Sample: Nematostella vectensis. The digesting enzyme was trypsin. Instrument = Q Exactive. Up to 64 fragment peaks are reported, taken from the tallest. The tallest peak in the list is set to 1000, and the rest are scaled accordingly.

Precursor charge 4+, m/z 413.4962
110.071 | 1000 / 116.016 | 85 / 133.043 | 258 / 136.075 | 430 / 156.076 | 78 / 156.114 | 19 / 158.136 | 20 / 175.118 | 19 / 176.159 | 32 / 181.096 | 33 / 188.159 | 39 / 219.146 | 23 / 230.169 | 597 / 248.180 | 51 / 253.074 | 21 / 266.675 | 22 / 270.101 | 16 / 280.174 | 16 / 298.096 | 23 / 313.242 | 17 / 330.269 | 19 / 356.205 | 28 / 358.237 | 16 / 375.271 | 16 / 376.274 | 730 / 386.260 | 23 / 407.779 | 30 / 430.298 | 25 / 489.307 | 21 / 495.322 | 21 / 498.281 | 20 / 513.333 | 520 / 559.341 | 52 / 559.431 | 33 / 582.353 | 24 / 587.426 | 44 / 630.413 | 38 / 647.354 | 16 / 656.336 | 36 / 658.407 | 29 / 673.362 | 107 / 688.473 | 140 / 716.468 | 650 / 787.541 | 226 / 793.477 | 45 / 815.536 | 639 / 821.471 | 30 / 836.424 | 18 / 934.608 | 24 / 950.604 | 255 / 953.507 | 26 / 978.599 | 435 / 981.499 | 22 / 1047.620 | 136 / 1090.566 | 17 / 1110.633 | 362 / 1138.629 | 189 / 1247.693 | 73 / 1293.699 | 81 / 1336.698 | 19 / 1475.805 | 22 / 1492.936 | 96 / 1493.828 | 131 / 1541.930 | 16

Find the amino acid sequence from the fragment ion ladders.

Precursor (4+) at m/z 413.4962: neutral mass 1649.956 Da.

The y ladder begins at 19.018 (water plus a proton) and is read from the C-terminus:
y1 376.274: +357.256 = K(+229.16)
y2 513.333: +137.059 = H
y3 673.362: +160.029 = C(+57.02)
y4 836.424: +163.062 = Y
Final y -> MH+: 814.54 = a gap, left open

b ions read from the N-terminal end; the starting point is a proton (1.007):
b1 587.426: +586.419 = K(+229.16) with the terminal +229.16
b2 716.468: +129.042 = E
b3 815.536: +99.068 = V
b4 978.599: +163.063 = Y
b5 1138.629: +160.030 = C(+57.02)
From the final b ion to the full peptide (MH+, water subtracted): 494.32 = a gap (could be H + K(+229.16), in either order)

[TMT6plex]-K[TMT6plex]EVYC[Carbamidomethyl]HK[TMT6plex], calculated mass 1649.953 Da, is the peptide that was matched.

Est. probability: 99%
Peak annotations: {"imm. H": 110.071, "imm. C(cam)": 133.043, "imm. Y": 136.075, "tag ion": 230.169, "int. C[Carbamidomethyl]H-CO": 270.101, "int. C[Carbamidomethyl]H": 298.096, "y(1)+": 376.274, "y(2)-H2O+": 495.322, "y(2)+": 513.333, "a(1)+": 559.431, "b(1)+": 587.426, "y(3)-NH3+": 656.336, "y(3)+": 673.362, "a(2)+": 688.473, "b(2)+": 716.468, "a(3)+": 787.541, "b(3)+": 815.536, "y(4)+": 836.424, "a(4)+": 950.604, "b(4)+": 978.599, "a(5)+": 1110.633, "b(5)+": 1138.629}